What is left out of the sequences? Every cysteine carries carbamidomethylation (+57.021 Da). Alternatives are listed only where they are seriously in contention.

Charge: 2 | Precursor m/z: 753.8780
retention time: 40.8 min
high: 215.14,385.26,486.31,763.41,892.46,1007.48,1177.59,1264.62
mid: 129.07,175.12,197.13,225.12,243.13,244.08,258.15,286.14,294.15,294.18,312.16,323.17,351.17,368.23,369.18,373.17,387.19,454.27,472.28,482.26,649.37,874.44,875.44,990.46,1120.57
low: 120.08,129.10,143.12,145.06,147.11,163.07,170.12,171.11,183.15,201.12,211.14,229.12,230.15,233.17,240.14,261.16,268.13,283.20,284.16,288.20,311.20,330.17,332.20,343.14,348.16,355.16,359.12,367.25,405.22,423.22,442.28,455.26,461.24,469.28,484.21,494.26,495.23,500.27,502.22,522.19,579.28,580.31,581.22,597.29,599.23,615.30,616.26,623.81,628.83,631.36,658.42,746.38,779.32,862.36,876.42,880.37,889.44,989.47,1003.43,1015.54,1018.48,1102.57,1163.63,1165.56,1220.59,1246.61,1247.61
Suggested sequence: EISGLDENYTPIR
Confidence: near certain
Other possibilities: -
Modifications: none
Elemental formula: C65H103N17O24
Theoretical neutral mass: 1505.7362 Da
Backbone bonds with an ion: 11 of 12
Protein match: Ephrin type-A receptor 7 (EPHA7, Q15375)
Protein positions: 57-69
Residues the ladder does not order: E1-I2
Ion assignments:
ion	m/z
y8	1007.48
a2	215.14
y11	1264.62
y3	385.26
y4	486.31
y7	892.46
y6	763.41
y10	1177.59
b4-H2O	369.18
y5	649.37
b2	243.13
b3-H2O	312.16
SGLD internal	373.17
y1	175.12
y9	1120.57
b4	387.19
b2-H2O	225.12
y3-NH3	368.23
ISG internal	258.15
y8-NH3	990.46
y7-H2O	874.44
y7-NH3	875.44
GLD internal	286.14
a5	472.28
b5-H2O	482.26
y8-H2O	989.47
y11-NH3	1247.61
y11-H2O	1246.61
SG internal	145.06
b9-H2O	1003.43
GL-CO internal	143.12
b6-H2O	597.29
DEN internal	359.12
LD internal	229.12
y6-NH3	746.38
b3	330.17
GL internal	171.11
ISG-H2O internal	240.14
IS internal	201.12
PI-CO internal	183.15
y11-H2O++	623.81
b6	615.30
PI internal	211.14
DENY internal	522.19
y4-NH3	469.28
y3-H2O	367.25
y5-H2O	631.36
y2	288.20
b5	500.27

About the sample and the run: Derived from Homo sapiens. Dissociation method: HCD.